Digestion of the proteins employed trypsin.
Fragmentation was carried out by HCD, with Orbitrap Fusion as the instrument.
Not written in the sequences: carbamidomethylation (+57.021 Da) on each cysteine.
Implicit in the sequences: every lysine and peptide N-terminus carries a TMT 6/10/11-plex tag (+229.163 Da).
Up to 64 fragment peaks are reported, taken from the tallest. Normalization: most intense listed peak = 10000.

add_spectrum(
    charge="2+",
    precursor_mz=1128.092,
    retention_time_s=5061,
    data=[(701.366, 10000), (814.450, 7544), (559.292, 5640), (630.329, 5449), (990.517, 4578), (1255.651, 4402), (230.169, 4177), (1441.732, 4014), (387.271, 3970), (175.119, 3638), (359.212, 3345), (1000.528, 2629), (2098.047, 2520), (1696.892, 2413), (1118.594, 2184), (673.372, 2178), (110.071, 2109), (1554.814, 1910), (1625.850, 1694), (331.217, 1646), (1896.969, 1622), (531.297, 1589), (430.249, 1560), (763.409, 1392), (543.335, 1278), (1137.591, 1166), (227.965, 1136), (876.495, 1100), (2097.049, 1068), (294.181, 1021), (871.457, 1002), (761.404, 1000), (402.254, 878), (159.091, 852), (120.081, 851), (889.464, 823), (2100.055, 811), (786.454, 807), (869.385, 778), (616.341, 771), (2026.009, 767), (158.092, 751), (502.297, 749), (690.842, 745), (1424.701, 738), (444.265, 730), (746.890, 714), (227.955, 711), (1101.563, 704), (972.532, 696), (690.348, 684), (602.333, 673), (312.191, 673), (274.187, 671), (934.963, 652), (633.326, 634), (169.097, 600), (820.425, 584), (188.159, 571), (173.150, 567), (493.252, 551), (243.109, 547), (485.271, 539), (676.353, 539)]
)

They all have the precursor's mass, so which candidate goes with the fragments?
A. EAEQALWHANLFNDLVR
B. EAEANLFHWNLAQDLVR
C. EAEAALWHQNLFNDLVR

C, EAEAALWHQNLFNDLVR.

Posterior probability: 0.99
Peak identities: 110.071 imm(H), 120.081 imm(F), 158.092 y1-NH3, 159.091 imm(W), 175.119 y1, 230.169 whole tag, 243.109 int. QN, 274.187 y2, 331.217 a1, 359.212 b1, 387.271 y3, 402.254 a2, 430.249 b2, 485.271 y4-NH3, 493.252 int. HQNL, 502.297 y4, 531.297 a3, 559.292 b3, 602.333 a4, 616.341 y5, 630.329 b4, 633.326 b9 2+, 673.372 a5, 690.348 b10 2+, 701.366 b5, 746.890 b11 2+, 763.409 y6, 786.454 a6, 814.450 b6, 820.425 b12 2+, 876.495 y7, 934.963 b14 2+, 972.532 y8-H2O, 1000.528 b7, 1101.563 y9-NH3, 1118.594 y9, 1137.591 b8, 1255.651 y10, 1424.701 y11-NH3, 1441.732 y11, 1554.814 y12, 1625.850 y13, 1696.892 y14, 1896.969 y16